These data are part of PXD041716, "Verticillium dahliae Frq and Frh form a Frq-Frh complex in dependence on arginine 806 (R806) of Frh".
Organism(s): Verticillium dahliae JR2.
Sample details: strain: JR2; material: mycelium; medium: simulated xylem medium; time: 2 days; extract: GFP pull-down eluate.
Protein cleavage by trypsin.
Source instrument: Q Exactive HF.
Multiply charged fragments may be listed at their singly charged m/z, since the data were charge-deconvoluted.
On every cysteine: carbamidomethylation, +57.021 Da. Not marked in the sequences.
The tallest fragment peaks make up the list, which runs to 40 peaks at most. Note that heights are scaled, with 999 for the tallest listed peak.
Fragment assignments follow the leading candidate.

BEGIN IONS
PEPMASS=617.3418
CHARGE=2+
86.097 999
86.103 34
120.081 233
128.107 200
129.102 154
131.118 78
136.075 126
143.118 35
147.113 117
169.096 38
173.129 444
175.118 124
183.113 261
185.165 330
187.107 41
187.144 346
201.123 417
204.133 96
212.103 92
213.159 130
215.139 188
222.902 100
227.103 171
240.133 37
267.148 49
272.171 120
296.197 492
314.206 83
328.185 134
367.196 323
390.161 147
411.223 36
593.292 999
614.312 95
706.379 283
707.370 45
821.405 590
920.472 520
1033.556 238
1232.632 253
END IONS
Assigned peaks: 86.097 imm(L/I), 593.292 y5+, 821.405 y7+, 920.472 y8+, 296.197 b3-H2O+, 173.129 a2+, 201.123 b2+, 187.144 internal TI-CO, 185.165 internal IV-CO, 367.196 y3+, 706.379 y6+, 183.113 b2-H2O+, 1033.556 y9+, 215.139 internal TI, 227.103 internal PE, 129.102 y1-H2O+, 328.185 internal IVD, 213.159 internal IV, 136.075 imm(Y), 147.113 y1+, 204.133 y2+, 314.206 b3+, 187.107 y2-NH3+
Matches:
* VTIVDLPEYGK	0.99
Modified residues: none
Elemental formula: C57H92N12O18
Share of listed intensity explained: 81%
Cleavages seen: 8 of 10
Protein match: CN hydrolase domain-containing protein (BJF96_g7146, A0A2J8BXV0)
Species: Verticillium dahliae
Order not shown by the fragments: V1-T2, P7-E8